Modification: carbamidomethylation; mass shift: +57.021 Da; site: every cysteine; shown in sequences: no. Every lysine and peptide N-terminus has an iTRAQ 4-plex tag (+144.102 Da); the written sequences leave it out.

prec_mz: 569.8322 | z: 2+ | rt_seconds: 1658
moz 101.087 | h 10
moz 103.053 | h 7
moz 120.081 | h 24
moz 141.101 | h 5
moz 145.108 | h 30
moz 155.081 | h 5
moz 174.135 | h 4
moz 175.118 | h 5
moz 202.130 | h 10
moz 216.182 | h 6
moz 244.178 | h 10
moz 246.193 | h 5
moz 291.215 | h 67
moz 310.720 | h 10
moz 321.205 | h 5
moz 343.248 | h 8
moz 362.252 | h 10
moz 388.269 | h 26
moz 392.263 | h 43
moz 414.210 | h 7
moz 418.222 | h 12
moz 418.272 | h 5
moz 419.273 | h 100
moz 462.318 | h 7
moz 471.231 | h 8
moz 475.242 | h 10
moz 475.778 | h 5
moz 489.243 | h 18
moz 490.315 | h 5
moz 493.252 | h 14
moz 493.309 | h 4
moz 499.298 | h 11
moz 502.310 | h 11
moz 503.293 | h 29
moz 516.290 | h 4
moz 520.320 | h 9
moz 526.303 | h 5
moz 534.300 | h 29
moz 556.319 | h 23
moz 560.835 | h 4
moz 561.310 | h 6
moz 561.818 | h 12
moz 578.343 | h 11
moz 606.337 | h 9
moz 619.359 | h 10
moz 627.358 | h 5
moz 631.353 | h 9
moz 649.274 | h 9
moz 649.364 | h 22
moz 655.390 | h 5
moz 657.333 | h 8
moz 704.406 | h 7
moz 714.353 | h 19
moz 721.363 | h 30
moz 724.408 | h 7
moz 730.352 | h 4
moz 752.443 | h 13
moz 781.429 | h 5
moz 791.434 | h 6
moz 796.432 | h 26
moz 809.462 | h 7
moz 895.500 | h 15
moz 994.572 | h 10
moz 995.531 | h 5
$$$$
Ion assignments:
* 120.08 = imm(F)
* 145.11 = intact tag
* 216.18 = a1
* 244.18 = b1
* 291.22 = y1
* 343.25 = b2
* 392.26 = y2
* 462.32 = a3
* 490.32 = b3
* 502.31 = y3-H2O
* 503.29 = y3-NH3
* 520.32 = y3
* 560.84 = prec-H2O++
* 619.36 = b4
* 631.35 = y4-H2O
* 649.36 = y4
* 796.43 = y5
* 895.50 = y6
Peptide call: VVFEQTK - fairly high, 90%
Modifications: only the fixed ones; Chemical formula: C47[13C]6H87N11[15N]2O14; Theoretical neutral mass: 1137.6637 Da; Share of listed intensity explained: 39%; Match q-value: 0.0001; Organism: Homo sapiens; Neutral mass: 1137.650 Da; Order not fixed by the main ion series: none

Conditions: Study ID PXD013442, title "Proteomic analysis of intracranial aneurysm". Source organism: Homo sapiens. Recorded for this sample: material: brain vessel tissue; groups in itraq mix: control and three intracranial aneurysm subgroups (pooled). Protein digestion was performed with trypsin. Tandem mass spectra were obtained on LTQ Orbitrap by means of HCD fragmentation.